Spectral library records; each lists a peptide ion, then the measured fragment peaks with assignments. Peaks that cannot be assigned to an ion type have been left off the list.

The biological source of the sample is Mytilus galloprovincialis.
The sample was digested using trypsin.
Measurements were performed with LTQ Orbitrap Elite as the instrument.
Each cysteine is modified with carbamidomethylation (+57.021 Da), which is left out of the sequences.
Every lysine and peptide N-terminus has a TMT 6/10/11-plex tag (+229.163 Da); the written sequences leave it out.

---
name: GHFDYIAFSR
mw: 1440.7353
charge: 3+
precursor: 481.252
x: [110.0712, 112.0870, 120.0808, 136.0757, 158.0920, 175.1185, 185.1282, 191.1183, 207.1133, 219.1134, 230.1700, 235.1083, 245.1245, 251.1035, 259.1973, 262.1506, 263.1033, 277.1553, 279.0976, 287.1915, 343.6765, 348.1917, 392.1933, 396.2558, 400.1630, 409.2192, 424.2504, 462.2464, 463.2297, 543.3245, 571.3210, 593.3410, 686.3469, 756.4025, 821.4126, 849.4130, 871.4290]
RelativeIntensity: [1343, 286, 9999, 3703, 832, 1780, 242, 1348, 203, 279, 1120, 442, 1588, 415, 373, 709, 413, 353, 353, 2273, 412, 228, 790, 2768, 188, 1394, 6581, 394, 399, 391, 432, 2622, 4682, 2312, 928, 516, 1426]
annotation: ["imm(H)", "imm(R-NH3)", "imm(F)", "imm(Y)", "y1-NH3", "y1", "internal IA", "internal AF-CO", "internal FS-CO", "internal AF", "cleaved tag", "internal FS", "y2-NH3", "internal DY-CO", "a1", "y2", "internal FD", "b3-H2O^2", "internal DY", "b1", "b4^2", "internal YIA", "y3-NH3", "a2", "internal HFD", "y3", "b2", "y4-H2O", "y4-NH3", "a3", "b3", "y5", "b4", "y6", "a5", "b5", "y7"]
How sure: almost certain

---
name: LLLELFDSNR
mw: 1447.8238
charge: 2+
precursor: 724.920
x: [120.0803, 175.1184, 230.1696, 289.1613, 315.2581, 343.2532, 356.2171, 376.1928, 428.3436, 456.3383, 569.4226, 698.4621, 733.3608, 751.3724, 811.5483, 880.4125, 993.4988, 1073.6326, 1106.5823]
RelativeIntensity: [3638, 3878, 7539, 1081, 4151, 5793, 2133, 7288, 836, 2350, 3289, 9999, 1594, 3966, 3134, 1597, 2516, 1964, 4228]
annotation: ["imm(F)", "y1", "cleaved tag", "y2", "a1", "b1", "internal LLE", "y3", "a2", "b2", "b3", "b4", "y6-H2O", "y6", "b5", "y7", "y8", "b7", "y9"]
How sure: almost certain